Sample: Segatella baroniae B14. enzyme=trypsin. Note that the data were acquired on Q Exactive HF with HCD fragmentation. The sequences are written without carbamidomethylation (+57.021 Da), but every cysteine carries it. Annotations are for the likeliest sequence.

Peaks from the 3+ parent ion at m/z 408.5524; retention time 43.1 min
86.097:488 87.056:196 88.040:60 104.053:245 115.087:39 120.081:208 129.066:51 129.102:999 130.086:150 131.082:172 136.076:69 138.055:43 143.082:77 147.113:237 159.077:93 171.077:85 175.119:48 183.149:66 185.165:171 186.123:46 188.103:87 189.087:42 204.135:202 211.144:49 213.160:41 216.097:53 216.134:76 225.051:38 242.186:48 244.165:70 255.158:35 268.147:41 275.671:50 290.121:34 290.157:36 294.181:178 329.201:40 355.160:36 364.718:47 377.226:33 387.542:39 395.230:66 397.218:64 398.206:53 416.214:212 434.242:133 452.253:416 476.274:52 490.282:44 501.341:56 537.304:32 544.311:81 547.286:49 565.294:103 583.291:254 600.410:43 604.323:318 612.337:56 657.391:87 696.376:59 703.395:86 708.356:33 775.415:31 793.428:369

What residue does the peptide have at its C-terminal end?
The residue is lysine (K).

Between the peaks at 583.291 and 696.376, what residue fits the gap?
A gap of 113.085 fits leucine or isoleucine (L/I), residue mass 113.084.

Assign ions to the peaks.
m/z 147.113: y1
m/z 294.181: y2
m/z 395.230: y3
m/z 452.253: y4
m/z 583.291: y5
m/z 696.376: y6
m/z 793.428: y7
m/z 397.218: y7^2
m/z 216.097: b2
m/z 129.102: y1-H2O
m/z 130.086: y1-NH3
m/z 434.242: y4-H2O
m/z 775.415: y7-H2O
m/z 87.056: a1
m/z 188.103: a2
m/z 131.082: internal GT-CO
m/z 159.077: internal GT
m/z 171.077: internal TS-H2O
m/z 183.149: internal PL-CO
m/z 189.087: internal TS
m/z 211.144: internal PL
m/z 216.134: internal SK
m/z 86.097: imm L/I
m/z 104.053: imm M
m/z 120.081: imm F

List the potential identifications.
NTSKPLMGTFK
Confidence: 0.99